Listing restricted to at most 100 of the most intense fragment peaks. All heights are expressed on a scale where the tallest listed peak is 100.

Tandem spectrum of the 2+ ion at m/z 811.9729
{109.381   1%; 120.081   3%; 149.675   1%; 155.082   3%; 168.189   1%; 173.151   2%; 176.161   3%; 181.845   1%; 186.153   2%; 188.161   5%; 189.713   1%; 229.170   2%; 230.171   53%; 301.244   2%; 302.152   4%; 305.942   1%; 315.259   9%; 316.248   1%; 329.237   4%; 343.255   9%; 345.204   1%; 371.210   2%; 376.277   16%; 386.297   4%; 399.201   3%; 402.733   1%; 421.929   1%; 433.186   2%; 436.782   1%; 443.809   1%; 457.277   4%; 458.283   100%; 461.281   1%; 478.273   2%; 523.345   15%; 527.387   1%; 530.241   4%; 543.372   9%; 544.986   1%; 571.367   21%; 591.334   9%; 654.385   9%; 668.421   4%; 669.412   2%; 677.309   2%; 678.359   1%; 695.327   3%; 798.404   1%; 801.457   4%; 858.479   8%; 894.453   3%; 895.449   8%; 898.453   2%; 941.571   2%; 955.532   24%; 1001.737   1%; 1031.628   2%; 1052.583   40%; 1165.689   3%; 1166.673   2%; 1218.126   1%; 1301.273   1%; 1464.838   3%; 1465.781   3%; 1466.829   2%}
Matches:
1) [TMT6plex]-LDLPPGFMFK[TMT6plex]	very strong, 99%
Formula: C73[13C]8H125N13[15N]2O17S
Theoretical neutral mass: 1621.9308 Da
Share of listed intensity explained: 77%
Backbone bonds with an ion: 9 of 9
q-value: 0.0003
From protein: Myc box-dependent-interacting protein 1 (Bin1, O08539)
Position in protein: 510-519
Taxon: Mus musculus
Order taken from the database: none
Labelled peaks: {"imm(F)": 120.081, "internal PG": 155.082, "intact tag": 230.171, "internal PGF": 302.152, "a1": 315.259, "b1": 343.255, "y1": 376.277, "internal PPGF": 399.201, "b2": 458.283, "y6(2+)": 478.273, "y2": 523.345, "internal PPGFM": 530.241, "a3": 543.372, "b3": 571.367, "y3": 654.385, "b4": 668.421, "internal PPGFMF": 677.309, "y4": 801.457, "y5": 858.479, "y6": 955.532, "y7": 1052.583}

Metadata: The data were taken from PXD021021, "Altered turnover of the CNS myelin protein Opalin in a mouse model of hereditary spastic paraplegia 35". Material from Mus musculus was analysed. Experimental condition: material: brain myelin; mixed conditions: wild type and FA2H knockout at 6, 13 and 17 months. The digest was prepared with trypsin. The data come from LTQ Orbitrap Velos. Charge deconvolution was applied to those fragments whose charge was readable.